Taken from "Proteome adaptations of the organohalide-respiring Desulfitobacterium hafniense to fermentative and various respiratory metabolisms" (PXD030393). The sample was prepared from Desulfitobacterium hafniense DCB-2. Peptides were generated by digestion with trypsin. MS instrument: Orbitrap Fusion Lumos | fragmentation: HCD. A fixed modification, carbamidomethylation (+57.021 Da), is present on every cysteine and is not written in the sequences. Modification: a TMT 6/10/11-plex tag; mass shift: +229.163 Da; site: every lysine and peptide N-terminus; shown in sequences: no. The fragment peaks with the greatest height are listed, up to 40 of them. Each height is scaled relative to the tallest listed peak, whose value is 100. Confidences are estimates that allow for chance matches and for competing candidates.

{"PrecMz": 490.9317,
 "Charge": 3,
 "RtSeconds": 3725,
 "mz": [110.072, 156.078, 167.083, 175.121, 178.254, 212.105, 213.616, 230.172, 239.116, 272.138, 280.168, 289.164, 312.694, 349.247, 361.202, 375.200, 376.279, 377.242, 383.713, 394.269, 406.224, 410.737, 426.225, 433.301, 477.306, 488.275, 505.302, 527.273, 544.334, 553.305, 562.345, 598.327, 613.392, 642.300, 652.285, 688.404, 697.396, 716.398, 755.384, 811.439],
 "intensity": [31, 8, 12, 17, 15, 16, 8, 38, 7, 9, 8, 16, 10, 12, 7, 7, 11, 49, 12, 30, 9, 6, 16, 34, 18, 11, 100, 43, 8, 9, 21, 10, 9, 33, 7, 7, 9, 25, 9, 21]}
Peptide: FQPNIDTHNR - near certain
Elemental formula: C61[13C]4H100N19[15N]O19
Monoisotopic mass: 1469.7578 Da
Precursor error: +10.5 ppm
Matched intensity: 64%
Backbone bonds with an ion: 8 of 9
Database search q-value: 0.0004
Specificity: one end was not made by the enzyme
Order not shown by the fragments: P3-N4
Peak identities:
b2	505.302
b1	377.242
y4	527.273
tag ion	230.172
y5	642.300
immonium H	110.072
b4	716.398
a2	477.306
y1	175.121
y2	289.164
internal-PN	212.105
y3	426.225
a1	349.247
b2-NH3	488.275
y2-NH3	272.138
y6	755.384
y3++	213.616
internal-TH	239.116
a4	688.404